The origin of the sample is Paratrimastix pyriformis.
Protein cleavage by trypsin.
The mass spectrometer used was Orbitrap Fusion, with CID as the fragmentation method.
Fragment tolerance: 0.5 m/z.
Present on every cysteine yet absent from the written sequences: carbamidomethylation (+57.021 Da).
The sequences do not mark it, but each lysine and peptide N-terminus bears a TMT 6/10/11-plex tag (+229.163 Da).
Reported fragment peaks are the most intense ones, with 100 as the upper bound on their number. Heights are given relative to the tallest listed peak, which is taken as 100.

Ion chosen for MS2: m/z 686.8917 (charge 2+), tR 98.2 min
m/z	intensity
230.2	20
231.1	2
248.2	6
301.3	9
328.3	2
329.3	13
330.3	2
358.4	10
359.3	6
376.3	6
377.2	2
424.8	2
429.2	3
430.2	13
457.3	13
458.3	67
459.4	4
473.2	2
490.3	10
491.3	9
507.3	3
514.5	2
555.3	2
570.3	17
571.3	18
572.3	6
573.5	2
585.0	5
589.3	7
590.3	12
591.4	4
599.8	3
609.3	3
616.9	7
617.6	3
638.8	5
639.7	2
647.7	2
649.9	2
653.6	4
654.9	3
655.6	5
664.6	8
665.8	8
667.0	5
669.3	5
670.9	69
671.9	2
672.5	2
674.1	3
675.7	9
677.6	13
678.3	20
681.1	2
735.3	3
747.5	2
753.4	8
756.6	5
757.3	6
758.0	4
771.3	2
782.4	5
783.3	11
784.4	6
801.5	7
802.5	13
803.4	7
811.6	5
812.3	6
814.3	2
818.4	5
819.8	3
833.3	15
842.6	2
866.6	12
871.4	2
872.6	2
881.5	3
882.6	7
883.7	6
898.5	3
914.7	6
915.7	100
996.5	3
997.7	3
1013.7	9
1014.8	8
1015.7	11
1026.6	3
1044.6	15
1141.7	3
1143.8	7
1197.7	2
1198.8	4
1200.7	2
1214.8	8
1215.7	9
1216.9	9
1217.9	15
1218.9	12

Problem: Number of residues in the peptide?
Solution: Number of residues: 10.

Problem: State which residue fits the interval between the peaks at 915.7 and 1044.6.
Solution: Observed 128.9, residue mass 129.0, matched to glutamate (E).

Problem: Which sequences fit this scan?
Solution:
#1 VEPPTLFQGR - 99%

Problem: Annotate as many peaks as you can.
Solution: 507.3 = y4, 818.4 = y7, 915.7 = y8, 1044.6 = y9, 329.3 = b1, 866.6 = b6, 1013.7 = b7, 1141.7 = b8, 1198.8 = b9, 490.3 = y4-NH3, 801.5 = y7-NH3, 1026.6 = y9-H2O, 301.3 = a1, 430.2 = a2, 458.3 = b2 or y8++

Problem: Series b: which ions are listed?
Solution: b1, b6, b7, b8 and b9.

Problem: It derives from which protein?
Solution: DNA topoisomerase 1 (PAPYR_13459, A0ABQ8U2E5), residues 201 to 210.